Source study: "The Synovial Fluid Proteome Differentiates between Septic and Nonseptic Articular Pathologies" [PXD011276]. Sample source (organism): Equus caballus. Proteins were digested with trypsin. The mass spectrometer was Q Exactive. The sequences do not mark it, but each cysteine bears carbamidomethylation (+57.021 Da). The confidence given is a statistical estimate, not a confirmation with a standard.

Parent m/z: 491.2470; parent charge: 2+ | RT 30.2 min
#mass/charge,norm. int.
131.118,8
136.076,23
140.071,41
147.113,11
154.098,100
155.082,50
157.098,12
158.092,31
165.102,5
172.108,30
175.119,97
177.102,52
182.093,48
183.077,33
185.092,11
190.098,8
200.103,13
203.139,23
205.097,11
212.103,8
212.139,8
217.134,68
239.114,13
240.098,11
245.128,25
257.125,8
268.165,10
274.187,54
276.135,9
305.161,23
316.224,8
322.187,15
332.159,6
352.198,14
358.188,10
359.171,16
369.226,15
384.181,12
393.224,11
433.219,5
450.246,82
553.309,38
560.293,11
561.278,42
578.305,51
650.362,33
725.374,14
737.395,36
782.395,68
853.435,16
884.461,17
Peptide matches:
* QAGFQGAFR (prob. 99%)
Molecular formula: C44H64N14O12
Cleavages seen: 8 of 8
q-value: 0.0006
Protein: C4a anaphylatoxin (LOC100059239, A0A9L0R7H5)
Organism: Equus caballus
Observed mass: 980.479 Da
Peptide ends: one end was not made by the enzyme
Residues whose order the peaks leave open: none
Annotation: 175.119 is y1+; 450.246 is y4+; 782.395 is y7+; 177.102 is GF-CO internal; 578.305 is y5+; 182.093 is b2-H2O+; 561.278 is y5-NH3+; 183.077 is b2-NH3+; 158.092 is y1-NH3+; 172.108 is a2+; 305.161 is y2-NH3+; 853.435 is y8+; 322.187 is y2+; 725.374 is y6+; 239.114 is b3-H2O+; 200.103 is b2+; 240.098 is b3-NH3+; 393.224 is y3+; 205.097 is GF internal; 276.135 is FQ internal; 257.125 is b3+; 433.219 is y4-NH3+